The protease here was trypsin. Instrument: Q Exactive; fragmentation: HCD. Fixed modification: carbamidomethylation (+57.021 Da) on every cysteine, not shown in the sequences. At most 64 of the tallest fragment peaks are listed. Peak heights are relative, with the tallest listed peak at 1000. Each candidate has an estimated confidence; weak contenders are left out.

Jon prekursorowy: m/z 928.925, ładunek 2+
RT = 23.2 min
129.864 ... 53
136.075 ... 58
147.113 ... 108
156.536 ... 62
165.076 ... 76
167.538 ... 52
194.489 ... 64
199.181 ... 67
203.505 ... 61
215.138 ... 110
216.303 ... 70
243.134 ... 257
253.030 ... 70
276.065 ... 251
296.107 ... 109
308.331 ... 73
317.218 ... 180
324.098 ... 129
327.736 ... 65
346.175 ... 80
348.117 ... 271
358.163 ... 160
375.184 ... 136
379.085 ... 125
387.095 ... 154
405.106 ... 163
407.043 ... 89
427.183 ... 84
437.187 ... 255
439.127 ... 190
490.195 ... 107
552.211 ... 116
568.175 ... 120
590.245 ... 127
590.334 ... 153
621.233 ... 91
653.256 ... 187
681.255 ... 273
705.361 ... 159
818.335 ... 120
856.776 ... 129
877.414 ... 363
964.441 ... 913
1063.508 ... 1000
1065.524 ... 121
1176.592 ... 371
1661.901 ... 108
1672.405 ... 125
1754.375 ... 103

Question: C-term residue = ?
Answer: Lysine (K)

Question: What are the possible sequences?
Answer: IEDCYIVSGDDCIAVK, 99%

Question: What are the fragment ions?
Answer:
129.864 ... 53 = ?
136.075 ... 58 = Imm-Y
147.113 ... 108 = y1
156.536 ... 62 = ?
165.076 ... 76 = ?
167.538 ... 52 = ?
194.489 ... 64 = ?
199.181 ... 67 = ?
203.505 ... 61 = ?
215.138 ... 110 = a2
216.303 ... 70 = ?
243.134 ... 257 = b2
253.030 ... 70 = ?
276.065 ... 251 = int DC
296.107 ... 109 = ?
308.331 ... 73 = ?
317.218 ... 180 = y3
324.098 ... 129 = ?
327.736 ... 65 = ?
346.175 ... 80 = ?
348.117 ... 271 = ?
358.163 ... 160 = b3
375.184 ... 136 = ?
379.085 ... 125 = ?
387.095 ... 154 = int EDC-H2O
405.106 ... 163 = int EDC
407.043 ... 89 = ?
427.183 ... 84 = ?
437.187 ... 255 = int CYI
439.127 ... 190 = int DCY
490.195 ... 107 = ?
552.211 ... 116 = int DCYI
568.175 ... 120 = int EDCY
590.245 ... 127 = ?
590.334 ... 153 = y5
621.233 ... 91 = ?
653.256 ... 187 = a5
681.255 ... 273 = b5
705.361 ... 159 = y6
818.335 ... 120 = ?
856.776 ... 129 = ?
877.414 ... 363 = y8
964.441 ... 913 = y9
1063.508 ... 1000 = y10
1065.524 ... 121 = ?
1176.592 ... 371 = y11
1661.901 ... 108 = ?
1672.405 ... 125 = ?
1754.375 ... 103 = ?